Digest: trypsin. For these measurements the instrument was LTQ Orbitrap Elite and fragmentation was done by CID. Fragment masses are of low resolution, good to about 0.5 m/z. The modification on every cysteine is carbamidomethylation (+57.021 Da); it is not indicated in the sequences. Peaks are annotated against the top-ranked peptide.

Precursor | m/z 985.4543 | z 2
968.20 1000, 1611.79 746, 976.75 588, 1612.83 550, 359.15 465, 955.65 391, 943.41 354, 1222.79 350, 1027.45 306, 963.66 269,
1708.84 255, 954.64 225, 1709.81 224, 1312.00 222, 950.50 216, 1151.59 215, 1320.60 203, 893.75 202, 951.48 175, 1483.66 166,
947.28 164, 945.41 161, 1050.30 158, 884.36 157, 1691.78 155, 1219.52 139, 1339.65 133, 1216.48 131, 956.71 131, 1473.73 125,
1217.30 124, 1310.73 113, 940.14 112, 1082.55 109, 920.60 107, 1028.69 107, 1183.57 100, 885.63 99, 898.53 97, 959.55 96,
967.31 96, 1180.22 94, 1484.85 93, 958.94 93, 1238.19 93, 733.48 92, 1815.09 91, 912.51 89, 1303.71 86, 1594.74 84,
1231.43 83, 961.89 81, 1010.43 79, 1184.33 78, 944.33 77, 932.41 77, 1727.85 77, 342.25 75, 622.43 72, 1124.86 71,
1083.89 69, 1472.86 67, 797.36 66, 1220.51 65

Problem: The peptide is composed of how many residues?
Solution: It contains 15 residues.

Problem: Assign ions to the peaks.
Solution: y7 at 943.41, y9 at 1219.52, y10 at 1320.60, y11 at 1483.66, y12 at 1611.79, b3 at 359.15, b8 at 1027.45, b13 at 1708.84, y12-NH3 at 1594.74, y12-H2O^2 at 797.36, b3-NH3 at 342.25, b8-NH3 at 1010.43, b13-NH3 at 1691.78, a5 at 622.43, y11-H2O^2 or b6-H2O at 733.48, b7 or b14^2 at 898.53, parent-H2O^2 at 976.75, y7 M+1 at 944.33, y9 M+1 at 1220.51, y11 M+1 at 1484.85, y12 M+1 at 1612.83, b13 M+1 at 1709.81

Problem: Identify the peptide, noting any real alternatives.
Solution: RSDKYTFENFQYESR
Match confidence: very high, 99%
Alternatives: none in contention

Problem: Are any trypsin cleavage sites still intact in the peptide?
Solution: The peptide has 2, after R1 and K4.